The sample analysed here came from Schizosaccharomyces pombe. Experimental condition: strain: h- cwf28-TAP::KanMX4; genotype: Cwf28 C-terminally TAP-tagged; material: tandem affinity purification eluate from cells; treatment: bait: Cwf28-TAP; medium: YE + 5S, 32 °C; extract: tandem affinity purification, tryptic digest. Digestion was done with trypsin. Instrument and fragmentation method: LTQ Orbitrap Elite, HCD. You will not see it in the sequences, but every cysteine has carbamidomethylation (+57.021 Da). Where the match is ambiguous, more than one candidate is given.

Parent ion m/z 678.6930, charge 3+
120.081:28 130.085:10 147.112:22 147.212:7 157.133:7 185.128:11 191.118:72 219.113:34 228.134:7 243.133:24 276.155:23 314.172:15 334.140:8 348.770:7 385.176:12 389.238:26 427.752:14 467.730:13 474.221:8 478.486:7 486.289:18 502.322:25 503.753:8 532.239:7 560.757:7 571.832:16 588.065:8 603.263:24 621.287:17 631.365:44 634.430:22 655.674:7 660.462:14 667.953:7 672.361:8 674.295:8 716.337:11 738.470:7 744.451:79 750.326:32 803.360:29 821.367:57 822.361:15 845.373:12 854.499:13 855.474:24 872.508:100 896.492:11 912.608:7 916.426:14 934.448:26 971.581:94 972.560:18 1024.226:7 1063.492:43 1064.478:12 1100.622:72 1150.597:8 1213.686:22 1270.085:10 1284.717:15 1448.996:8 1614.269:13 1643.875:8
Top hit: AFDSSLEALEVQLELLEK
How sure: 99%
Molecular formula: C91H148N20O32
Theoretical neutral mass: 2033.0569 Da
Mass error: +0.2 ppm
Matched intensity: 72%
Cleavages seen: 14 of 17
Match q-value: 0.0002
Neutral mass: 2033.057 Da
Residues whose order the peaks leave open: A1-F2, S4-L6
Peaks accounted for:
120.081 28 imm F
130.085 10 y1-17
147.112 22 y1
147.212 7 unassigned
157.133 7 internal-AL-28
185.128 11 internal-AL
191.118 72 a2
219.113 34 b2
228.134 7 internal-VQ
243.133 24 internal-LE
276.155 23 y2
314.172 15 internal-LEA
334.140 8 b3
348.770 7 unassigned
385.176 12 unassigned
389.238 26 y3
427.752 14 y7-18^2
467.730 13 unassigned
474.221 8 unassigned
478.486 7 unassigned
486.289 18 y8^2
502.322 25 y4
503.753 8 unassigned
532.239 7 unassigned
560.757 7 unassigned
571.832 16 unassigned
588.065 8 unassigned
603.263 24 unassigned
621.287 17 b6
631.365 44 y5
634.430 22 unassigned
655.674 7 unassigned
660.462 14 unassigned
667.953 7 unassigned
672.361 8 unassigned
674.295 8 unassigned
716.337 11 unassigned
738.470 7 unassigned
744.451 79 y6
750.326 32 b7
803.360 29 b8-18
821.367 57 b8
822.361 15 unassigned
845.373 12 unassigned
854.499 13 y7-18
855.474 24 y7-17
872.508 100 y7
896.492 11 unassigned
912.608 7 unassigned
916.426 14 unassigned
934.448 26 b9
971.581 94 y8
972.560 18 unassigned
1024.226 7 unassigned
1063.492 43 b10
1064.478 12 unassigned
1100.622 72 y9
1150.597 8 unassigned
1213.686 22 unassigned
1270.085 10 unassigned
1284.717 15 unassigned
1448.996 8 unassigned
1614.269 13 unassigned
1643.875 8 unassigned